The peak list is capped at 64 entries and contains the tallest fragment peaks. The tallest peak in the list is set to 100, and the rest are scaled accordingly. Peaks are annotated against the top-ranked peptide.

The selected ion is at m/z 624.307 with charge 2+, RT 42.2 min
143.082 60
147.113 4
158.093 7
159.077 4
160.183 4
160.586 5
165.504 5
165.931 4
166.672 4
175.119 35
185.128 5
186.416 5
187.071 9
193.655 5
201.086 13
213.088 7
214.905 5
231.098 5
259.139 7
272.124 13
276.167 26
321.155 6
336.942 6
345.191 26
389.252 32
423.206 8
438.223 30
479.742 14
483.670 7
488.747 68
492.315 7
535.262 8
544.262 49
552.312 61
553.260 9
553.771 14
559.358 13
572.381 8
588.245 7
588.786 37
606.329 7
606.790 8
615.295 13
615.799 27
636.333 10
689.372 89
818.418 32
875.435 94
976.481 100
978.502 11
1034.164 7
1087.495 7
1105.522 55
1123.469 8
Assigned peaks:
| m/z | ion |
|---|---|
| 175.119 | y1 +R |
| 276.167 | y2 +T |
| 389.252 | y3 +I |
| 552.312 | y4 +Y |
| 689.372 | y5 +H |
| 345.191 | y5^2 |
| 818.418 | y6 +E |
| 875.435 | y7 +G |
| 438.223 | y7^2 |
| 976.481 | y8 +T |
| 488.747 | y8^2 |
| 1105.522 | y9 +E |
| 553.260 | y9^2 |
| 588.786 | y10^2 +A |
| 143.082 | b2 +AA |
| 272.124 | b3 +E |
| 158.093 | y1-NH3 |
| 259.139 | y2-NH3 |
| 479.742 | y8-H2O^2 |
| 544.262 | y9-H2O^2 |
| 615.295 | p-H2O^2 |
| 615.799 | p-NH3^2 |
| 159.077 | int TG |
| 187.071 | int GE |
| 201.086 | int AE |
| 213.088 | int ET-H2O |
| 231.098 | int ET |
Best candidate: AAETGEHYITR, probability 99%
Chemical formula: C53H82N16O19
Intensity explained: 83%
Backbone bonds with an ion: 10 of 10
Precursor neutral mass: 1246.599 Da

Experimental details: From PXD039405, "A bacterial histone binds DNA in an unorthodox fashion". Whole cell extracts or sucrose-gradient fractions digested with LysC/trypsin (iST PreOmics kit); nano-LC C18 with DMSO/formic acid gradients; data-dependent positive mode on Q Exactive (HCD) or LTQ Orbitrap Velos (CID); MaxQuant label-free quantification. Sample conditions: organism: Bdellovibrio bacteriovorus; material: cells; extract: whole cell extract; method: Q Exactive, HCD, 120 min gradient. Digestion: trypsin. Fragmentation type: HCD.